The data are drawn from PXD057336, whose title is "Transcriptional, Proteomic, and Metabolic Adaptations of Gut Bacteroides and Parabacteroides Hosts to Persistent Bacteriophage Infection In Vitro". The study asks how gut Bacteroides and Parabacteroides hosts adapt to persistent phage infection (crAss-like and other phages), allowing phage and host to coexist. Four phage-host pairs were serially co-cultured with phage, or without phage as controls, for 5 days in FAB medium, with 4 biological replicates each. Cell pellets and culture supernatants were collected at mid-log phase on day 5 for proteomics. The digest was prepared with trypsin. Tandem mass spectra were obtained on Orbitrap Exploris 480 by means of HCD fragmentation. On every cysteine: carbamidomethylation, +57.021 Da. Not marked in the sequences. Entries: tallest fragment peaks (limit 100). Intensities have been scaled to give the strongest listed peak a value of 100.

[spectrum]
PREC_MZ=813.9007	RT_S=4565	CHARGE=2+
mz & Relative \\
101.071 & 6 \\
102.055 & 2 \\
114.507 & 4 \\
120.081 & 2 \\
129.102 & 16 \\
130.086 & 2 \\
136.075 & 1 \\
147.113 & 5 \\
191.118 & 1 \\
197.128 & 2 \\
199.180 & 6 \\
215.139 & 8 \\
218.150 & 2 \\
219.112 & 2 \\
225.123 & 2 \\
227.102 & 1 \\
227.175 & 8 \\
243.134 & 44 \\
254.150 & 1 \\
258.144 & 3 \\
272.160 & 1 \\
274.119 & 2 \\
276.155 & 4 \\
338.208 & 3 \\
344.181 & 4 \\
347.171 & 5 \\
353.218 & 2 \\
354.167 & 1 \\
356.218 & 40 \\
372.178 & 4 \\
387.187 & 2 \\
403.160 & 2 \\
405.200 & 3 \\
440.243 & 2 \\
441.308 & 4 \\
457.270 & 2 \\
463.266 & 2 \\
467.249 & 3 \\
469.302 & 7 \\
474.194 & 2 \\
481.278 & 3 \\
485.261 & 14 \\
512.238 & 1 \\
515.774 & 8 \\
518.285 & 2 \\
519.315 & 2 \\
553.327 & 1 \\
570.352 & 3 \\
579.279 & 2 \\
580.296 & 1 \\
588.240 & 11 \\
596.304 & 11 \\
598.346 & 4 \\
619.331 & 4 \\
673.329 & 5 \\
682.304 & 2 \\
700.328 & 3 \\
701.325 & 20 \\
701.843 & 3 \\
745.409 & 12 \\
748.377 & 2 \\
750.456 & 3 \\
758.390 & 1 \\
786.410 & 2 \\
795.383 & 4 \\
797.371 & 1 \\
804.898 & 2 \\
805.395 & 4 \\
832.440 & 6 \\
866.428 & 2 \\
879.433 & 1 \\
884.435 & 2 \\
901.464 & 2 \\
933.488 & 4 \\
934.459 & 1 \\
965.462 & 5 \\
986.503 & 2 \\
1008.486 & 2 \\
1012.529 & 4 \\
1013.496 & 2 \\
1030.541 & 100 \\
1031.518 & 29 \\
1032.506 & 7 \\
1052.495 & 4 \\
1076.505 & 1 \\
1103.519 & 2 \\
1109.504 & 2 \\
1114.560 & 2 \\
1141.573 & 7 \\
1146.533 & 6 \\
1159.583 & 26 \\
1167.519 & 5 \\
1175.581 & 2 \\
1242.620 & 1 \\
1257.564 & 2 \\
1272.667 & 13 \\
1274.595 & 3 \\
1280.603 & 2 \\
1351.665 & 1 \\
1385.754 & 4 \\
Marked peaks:
101.071	imm(Q)
102.055	imm(E)
129.102	y1-18
130.086	y1-17
147.113	y1
197.128	a2
225.123	b2
258.144	y2-18
276.155	y2
353.218	b3
387.187	y3-18
405.200	y3
463.266	b4-18
481.278	b4
518.285	y4
579.279	b5-17
596.304	b5
619.331	y5
701.843	y11^2
748.377	y6
758.390	y12^2
804.898	prec-18^2
805.395	prec-17^2
879.433	b7
934.459	y7
1008.486	b8
1013.496	y8-18
1031.518	y8
1146.533	y9
1257.564	y10-17
1274.595	y10
1351.665	b11
Best hit: (-17.03)-QLKQDPWETIEEK
Confidence in the match: 99%
Chemical formula: C73H111N17O25
Intensity explained: 22%
Neutral mass: 1625.787 Da
Likely interfering peptide: IELLEPTSPESTIAK/2 at m/z 814.44, with y2 218.150, b2 243.134, b3 356.218, b4 469.302, y5 519.315, b5 598.346, y7 745.409, y8 832.440, y9 933.488, y10 1030.541, y11 1159.583, y12 1272.667, y13 1385.754